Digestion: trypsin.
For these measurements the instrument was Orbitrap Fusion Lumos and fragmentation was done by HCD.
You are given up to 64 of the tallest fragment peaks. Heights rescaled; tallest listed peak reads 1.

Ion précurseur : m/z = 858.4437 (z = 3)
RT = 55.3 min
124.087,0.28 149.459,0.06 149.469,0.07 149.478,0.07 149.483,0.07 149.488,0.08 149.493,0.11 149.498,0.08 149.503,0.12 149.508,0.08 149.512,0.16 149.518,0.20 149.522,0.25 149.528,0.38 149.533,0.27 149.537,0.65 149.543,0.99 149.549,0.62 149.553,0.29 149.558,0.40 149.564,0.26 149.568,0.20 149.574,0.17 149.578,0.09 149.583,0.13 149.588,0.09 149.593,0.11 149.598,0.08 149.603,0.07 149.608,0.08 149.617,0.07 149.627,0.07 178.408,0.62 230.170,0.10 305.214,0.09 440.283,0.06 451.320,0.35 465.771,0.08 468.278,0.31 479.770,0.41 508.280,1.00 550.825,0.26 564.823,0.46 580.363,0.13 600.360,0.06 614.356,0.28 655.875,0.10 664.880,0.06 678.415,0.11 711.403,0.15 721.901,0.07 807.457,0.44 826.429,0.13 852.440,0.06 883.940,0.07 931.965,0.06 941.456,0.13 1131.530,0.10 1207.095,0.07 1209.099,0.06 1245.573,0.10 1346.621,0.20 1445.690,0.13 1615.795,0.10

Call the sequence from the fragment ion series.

A neutral mass of 2572.309 Da follows from the precursor at m/z 858.4437 with charge 3+.

y series, read from the C-terminus, starting from water plus a proton (19.018):
y1 451.320: +432.302 = K(+304.21)
y2 580.363: +129.043 = E
y3 711.403: +131.040 = M
y4 826.429: +115.026 = D
y5 941.456: +115.027 = D
y6 1131.530: +190.074 = W(+3.99)
y7 1245.573: +114.043 = N
y8 1346.621: +101.048 = T
Last y -> MH+ (whole peptide): 1226.70 = a gap, not read here

b series, reading in from the N-terminus, initial value a proton (1.007):
b1 468.278: +467.271 = Y with the terminal +304.21
b3 678.415: +210.137 = tentatively L/I + P, order unknown
b4 807.457: +129.042 = E

Joining the ladders at b 807.457 and y 1346.621: 420.25 = a gap, not read here

These steps get as far as [TMTpro]-Y[gap 210.137]E[gap 420.25]TNW[Trp->Kynurenin]DDMEK[TMTpro], leaving the gaps open.

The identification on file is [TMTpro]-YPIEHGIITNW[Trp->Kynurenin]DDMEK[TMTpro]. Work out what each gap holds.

The gap of 210.137 is PI, calculated 210.137.
The gap of 420.25 is HGII, calculated 420.249.
Its calculated mass is 2572.313 Da, and the precursor gives 2572.309.

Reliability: 90%
Peak identities: 305.214 = tag ion, 440.283 = a1, 451.320 = y1, 468.278 = b1, 580.363 = y2, 614.356 = b8^2+, 655.875 = b9-H2O^2+, 664.880 = b9^2+, 678.415 = b3, 711.403 = y3, 721.901 = b10^2+, 807.457 = b4, 826.429 = y4, 852.440 = p-H2O^3+, 883.940 = y12^2+, 931.965 = b13^2+, 941.456 = y5, 1131.530 = y6, 1245.573 = y7, 1346.621 = y8